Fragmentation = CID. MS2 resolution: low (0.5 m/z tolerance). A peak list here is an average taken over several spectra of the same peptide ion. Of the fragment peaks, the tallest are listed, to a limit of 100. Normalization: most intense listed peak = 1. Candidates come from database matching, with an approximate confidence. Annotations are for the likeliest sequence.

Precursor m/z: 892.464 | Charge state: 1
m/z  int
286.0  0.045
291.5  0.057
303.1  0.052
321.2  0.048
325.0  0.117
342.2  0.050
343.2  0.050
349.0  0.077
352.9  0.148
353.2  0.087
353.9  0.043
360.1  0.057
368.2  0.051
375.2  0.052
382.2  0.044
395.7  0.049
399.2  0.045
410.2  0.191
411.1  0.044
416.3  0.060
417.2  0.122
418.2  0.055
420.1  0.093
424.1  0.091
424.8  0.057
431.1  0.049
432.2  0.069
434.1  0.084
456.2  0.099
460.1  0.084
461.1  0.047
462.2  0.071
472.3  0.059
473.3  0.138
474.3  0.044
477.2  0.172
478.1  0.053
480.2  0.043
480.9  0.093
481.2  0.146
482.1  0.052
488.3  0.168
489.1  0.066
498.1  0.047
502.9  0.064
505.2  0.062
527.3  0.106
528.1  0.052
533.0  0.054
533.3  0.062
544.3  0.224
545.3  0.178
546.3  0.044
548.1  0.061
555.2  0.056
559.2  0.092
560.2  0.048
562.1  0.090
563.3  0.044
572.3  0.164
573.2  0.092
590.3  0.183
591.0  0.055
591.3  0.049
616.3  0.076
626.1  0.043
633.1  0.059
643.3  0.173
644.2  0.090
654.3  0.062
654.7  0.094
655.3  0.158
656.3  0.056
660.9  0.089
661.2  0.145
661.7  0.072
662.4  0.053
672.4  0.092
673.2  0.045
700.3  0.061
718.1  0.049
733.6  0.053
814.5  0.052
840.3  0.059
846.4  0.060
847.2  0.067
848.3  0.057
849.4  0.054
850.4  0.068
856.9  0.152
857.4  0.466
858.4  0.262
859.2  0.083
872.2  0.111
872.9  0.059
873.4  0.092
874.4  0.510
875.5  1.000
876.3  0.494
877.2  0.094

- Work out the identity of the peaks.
  875.5: precursor-NH3
874.4: precursor-H2O
544.3: y6
590.3: b6
643.3: b7-H2O
477.2: b5
572.3: b6-H2O
473.3: y5
527.3: y6-NH3
420.1: b4
672.4: y7
644.2: b7-H2O isotope
478.1: b5 isotope
474.3: y5 isotope

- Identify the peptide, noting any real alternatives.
  GYQAGIAGR
Confidence in the match: 0.99
Other possibilities: n/a

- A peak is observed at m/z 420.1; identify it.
  m/z 420.1 is b4: the first 4 residues (GYQA), charge 1+.

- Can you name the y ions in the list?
  y5, y6 and y7.

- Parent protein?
  Ribosome modulation factor (rmf, P0AFW2), residues 16 to 24.